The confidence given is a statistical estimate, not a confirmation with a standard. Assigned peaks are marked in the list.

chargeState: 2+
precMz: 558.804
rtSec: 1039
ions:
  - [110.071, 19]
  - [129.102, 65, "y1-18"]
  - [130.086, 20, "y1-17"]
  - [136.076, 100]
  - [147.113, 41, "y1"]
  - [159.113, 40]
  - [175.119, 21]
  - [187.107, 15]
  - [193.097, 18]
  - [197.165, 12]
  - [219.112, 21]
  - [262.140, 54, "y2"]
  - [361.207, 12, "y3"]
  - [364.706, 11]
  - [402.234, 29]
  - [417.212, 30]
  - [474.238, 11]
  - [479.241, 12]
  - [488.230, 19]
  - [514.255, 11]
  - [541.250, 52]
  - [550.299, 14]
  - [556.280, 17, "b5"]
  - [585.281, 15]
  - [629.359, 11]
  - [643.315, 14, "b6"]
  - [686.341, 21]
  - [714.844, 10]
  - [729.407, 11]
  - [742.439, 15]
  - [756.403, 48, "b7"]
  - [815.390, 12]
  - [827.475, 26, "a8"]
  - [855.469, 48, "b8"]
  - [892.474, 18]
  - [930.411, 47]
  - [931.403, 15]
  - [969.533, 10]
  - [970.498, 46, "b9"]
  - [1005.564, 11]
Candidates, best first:
- GNRLDSLVDK [near certain, 99%]
PTMs: none; Intensity explained: 38%; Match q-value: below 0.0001; Protein match: Alkaline phosphatase (Amuc_0870, B2UQG8); Protein's organism: Akkermansia muciniphila; Observed mass: 1115.593 Da

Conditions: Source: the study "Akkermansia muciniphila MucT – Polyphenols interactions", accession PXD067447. Derived from Akkermansia muciniphila ATCC BAA-835. Sample conditions: strain: MucT (ATCC BAA-835); material: cells; medium: basal medium; treatment: vehicle control; time: 12 h. Digest: trypsin. Mass spectrometer: Orbitrap Exploris 480. Fragmentation method: HCD.